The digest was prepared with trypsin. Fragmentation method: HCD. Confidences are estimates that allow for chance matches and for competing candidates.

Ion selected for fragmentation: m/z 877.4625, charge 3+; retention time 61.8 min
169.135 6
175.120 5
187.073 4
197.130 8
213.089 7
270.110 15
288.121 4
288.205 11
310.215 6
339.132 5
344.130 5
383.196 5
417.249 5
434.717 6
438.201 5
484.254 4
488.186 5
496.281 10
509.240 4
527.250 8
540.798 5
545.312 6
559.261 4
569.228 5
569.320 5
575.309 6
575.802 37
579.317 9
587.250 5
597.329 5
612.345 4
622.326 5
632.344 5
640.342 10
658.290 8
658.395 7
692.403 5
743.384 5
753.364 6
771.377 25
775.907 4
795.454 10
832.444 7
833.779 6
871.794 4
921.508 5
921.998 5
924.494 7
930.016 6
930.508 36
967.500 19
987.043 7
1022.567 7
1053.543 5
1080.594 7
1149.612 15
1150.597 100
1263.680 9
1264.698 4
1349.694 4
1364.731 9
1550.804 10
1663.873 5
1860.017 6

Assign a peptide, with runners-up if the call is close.
MPDGSVALPVLGETLPEQ(deam)HLQELR (0.99)

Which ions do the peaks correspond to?
169.135: internal PV-CO
175.120: y1+
187.073: internal GE
197.130: internal PV
213.089: internal PD
270.110: internal PDG
288.121: internal GET
288.205: y2+
310.215: internal LPV
344.130: b3+
417.249: y3+
488.186: b5+
496.281: internal PVLGE
509.240: internal EQ(deam)HL
527.250: internal PDGSVA
545.312: y4+
559.261: a6+
575.802: y9++
587.250: b6+
597.329: internal PVLGET
632.344: y10++
658.290: b7+
658.395: y5+
743.384: a8+
753.364: b8-H2O+
771.377: b8+
775.907: y13++
795.454: y6+
832.444: y14++
833.779: y23+++
871.794: parent-NH3+++
921.508: y16-H2O++
921.998: y16-NH3++
924.494: y7+
930.508: y16++
967.500: b10+
987.043: y17++
1022.567: y18++
1053.543: y8+
1080.594: b11+
1150.597: y9+
1263.680: y10+
1349.694: b14-H2O+
1364.731: y11+
1550.804: y13+
1663.873: y14+
1860.017: y16+